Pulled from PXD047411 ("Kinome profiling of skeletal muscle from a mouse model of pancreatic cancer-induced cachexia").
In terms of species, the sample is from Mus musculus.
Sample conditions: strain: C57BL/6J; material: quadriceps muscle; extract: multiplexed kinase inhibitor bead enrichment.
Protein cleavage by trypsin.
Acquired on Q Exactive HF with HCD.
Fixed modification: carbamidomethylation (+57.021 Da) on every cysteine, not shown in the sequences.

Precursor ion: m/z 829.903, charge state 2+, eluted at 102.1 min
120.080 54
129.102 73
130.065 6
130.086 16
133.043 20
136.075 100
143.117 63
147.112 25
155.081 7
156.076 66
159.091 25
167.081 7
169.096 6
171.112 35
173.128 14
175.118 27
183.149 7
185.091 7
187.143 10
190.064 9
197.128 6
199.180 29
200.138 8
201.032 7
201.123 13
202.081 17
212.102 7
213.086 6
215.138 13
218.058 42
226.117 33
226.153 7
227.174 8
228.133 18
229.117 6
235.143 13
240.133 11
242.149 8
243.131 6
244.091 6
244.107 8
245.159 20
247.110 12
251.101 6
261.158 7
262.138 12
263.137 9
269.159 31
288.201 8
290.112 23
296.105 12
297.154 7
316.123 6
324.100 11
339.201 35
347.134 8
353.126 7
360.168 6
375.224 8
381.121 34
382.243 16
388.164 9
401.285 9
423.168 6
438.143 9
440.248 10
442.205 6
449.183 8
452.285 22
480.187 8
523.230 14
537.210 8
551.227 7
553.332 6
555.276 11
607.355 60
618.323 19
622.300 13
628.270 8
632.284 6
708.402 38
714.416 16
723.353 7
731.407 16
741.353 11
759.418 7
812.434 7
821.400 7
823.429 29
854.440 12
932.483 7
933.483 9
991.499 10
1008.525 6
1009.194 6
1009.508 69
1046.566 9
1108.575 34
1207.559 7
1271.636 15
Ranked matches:
1. GIGCYVWDTPQILH (0.99)
Molecular formula: C76H111N19O21S | Monoisotopic mass: 1657.7923 Da | Matched intensity: 47% | Bond coverage: 11 of 13 | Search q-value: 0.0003 | Protein's organism: Mus musculus | Cleavage: one end was not made by the enzyme
Marked peaks: [(133.043, "imm(C(cam))"), (136.075, "imm(Y)"), (143.117, "a2"), (156.076, "y1"), (159.091, "imm(W)"), (171.112, "b2"), (200.138, "a3"), (228.133, "b3"), (269.159, "y2"), (339.201, "internal PQI"), (360.168, "a4"), (381.121, "internal GCY"), (382.243, "y3"), (388.164, "b4"), (423.168, "internal CYV"), (440.248, "internal TPQI"), (452.285, "internal PQIL"), (480.187, "internal GCYV"), (523.230, "a5"), (551.227, "b5"), (607.355, "y5"), (632.284, "b6-H2O"), (708.402, "y6"), (823.429, "y7"), (991.499, "y8-H2O"), (1009.508, "y8"), (1108.575, "y9"), (1271.636, "y10")]